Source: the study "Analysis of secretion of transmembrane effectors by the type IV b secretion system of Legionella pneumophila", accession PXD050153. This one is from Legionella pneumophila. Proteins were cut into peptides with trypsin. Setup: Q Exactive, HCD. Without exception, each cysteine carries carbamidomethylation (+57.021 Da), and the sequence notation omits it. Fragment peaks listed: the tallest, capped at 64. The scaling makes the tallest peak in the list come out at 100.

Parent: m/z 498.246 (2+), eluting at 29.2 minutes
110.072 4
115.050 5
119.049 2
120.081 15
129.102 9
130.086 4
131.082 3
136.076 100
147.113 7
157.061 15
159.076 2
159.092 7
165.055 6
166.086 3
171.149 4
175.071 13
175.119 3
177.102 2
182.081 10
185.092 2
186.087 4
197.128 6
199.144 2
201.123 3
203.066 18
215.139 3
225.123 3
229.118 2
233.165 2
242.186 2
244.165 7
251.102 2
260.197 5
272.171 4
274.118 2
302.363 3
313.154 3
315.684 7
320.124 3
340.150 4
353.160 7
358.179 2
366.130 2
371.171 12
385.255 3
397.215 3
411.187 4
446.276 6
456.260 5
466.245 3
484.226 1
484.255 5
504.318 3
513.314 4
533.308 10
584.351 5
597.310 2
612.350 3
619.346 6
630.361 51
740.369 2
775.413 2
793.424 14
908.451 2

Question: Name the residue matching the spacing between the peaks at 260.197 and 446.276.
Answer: The gap amounts to 186.079; the matching residue is tryptophan (W) at residue mass 186.079.

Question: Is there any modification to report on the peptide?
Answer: None to report.

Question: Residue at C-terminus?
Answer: K (lysine).

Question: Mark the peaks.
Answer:
- y1, 147.113
- y2, 260.197
- y3, 446.276
- y4, 533.308
- y5, 630.361
- y5(2+), 315.684
- y6, 793.424
- y6(2+), 397.215
- y7, 908.451
- b2, 203.066
- b3, 366.130
- y1-H2O, 129.102
- y1-NH3, 130.086
- y2-H2O, 242.186
- y5-H2O, 612.350
- y6-H2O, 775.413
- a2, 175.071
- int. PS, 185.092
- int. SW, 274.118
- int. PSW-H2O, 353.160
- int. PSW, 371.171
- int. PSWL, 484.255
- Imm-Y, 136.076
- Imm-W, 159.092

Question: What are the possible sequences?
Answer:
1) SDYPSWLK (prob. 99%)